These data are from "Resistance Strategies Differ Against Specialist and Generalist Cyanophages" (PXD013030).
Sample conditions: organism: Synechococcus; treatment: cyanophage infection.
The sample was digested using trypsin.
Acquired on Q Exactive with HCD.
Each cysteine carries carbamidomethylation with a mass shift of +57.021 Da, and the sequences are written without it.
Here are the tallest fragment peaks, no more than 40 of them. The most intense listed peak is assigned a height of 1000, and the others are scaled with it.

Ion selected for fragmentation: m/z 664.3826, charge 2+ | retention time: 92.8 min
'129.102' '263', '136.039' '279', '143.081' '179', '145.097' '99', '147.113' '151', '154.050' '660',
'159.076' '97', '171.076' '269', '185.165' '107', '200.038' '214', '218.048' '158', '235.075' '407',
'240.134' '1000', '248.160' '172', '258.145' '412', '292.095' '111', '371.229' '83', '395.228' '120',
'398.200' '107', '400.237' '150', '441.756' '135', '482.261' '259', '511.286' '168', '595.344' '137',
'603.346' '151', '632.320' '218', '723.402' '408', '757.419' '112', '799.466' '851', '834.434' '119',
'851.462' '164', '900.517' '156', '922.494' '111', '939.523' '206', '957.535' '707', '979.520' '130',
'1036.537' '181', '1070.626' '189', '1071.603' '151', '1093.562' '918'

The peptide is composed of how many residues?
It has 14 residues.

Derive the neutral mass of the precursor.
1326.751 Da, where the mass equals 2 times (m/z − 1.00728).

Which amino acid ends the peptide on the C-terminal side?
Lysine, symbol K.

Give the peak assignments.
147.113 (y1) | 603.346 (y6) | 799.466 (y8) | 400.237 (y8++) | 900.517 (y9) | 957.535 (y10) | 1070.626 (y11) | 159.076 (b2) | 258.145 (b3) | 371.229 (b4) | 129.102 (y1-H2O) | 441.756 (y9-H2O++) | 939.523 (y10-H2O) | 240.134 (b3-H2O) | 511.286 (b6-H2O)

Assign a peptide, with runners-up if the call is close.
GTVIGTPVASAQVK 99%
Another precursor seems to contribute: SM[+15.9949]GGGAQGALSFTK [z=2] - 235.075 (b2) | 248.160 (y2) | 292.095 (b3) | 395.228 (y3) | 482.261 (y4) | 595.344 (y5) | 723.402 (y7) | 851.462 (y8) | 922.494 (y9) | 979.520 (y10) | 1036.537 (y11) | 1093.562 (y12)